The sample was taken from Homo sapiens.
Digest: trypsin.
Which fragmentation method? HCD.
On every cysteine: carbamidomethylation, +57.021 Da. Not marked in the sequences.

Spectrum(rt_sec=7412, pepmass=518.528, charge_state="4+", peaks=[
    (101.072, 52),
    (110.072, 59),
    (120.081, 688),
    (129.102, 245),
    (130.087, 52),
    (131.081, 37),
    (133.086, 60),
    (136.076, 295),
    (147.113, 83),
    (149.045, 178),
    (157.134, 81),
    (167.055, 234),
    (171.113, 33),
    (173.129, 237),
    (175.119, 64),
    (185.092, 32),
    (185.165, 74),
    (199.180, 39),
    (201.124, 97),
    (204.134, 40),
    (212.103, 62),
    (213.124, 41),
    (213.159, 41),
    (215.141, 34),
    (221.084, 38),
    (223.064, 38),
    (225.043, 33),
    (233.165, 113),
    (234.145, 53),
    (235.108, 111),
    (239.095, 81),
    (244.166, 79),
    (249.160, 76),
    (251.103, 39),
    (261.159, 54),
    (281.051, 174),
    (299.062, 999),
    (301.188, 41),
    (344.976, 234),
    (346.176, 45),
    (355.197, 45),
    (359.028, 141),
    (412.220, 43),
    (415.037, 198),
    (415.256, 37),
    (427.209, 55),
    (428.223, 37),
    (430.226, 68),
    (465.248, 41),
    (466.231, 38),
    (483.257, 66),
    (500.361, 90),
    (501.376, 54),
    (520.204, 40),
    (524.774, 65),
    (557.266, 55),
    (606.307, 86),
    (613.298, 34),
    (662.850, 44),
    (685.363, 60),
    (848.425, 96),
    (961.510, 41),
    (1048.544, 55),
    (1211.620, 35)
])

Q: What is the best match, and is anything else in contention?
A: TVQTAVFLYSLYKEGHSK
ID confidence: 0.99

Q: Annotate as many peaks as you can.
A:
101.072 → imm(Q)
110.072 → imm(H)
120.081 → imm(F)
129.102 → y1-H2O
130.087 → y1-NH3
136.076 → imm(Y)
147.113 → y1
173.129 → a2
201.124 → b2
234.145 → y2
301.188 → a3
412.220 → b4-H2O
428.223 → y4
430.226 → b4
483.257 → b5-H2O
524.774 → y9(2+)
557.266 → y5
606.307 → y10(2+)
662.850 → y11(2+)
685.363 → y6
848.425 → y7
961.510 → y8
1048.544 → y9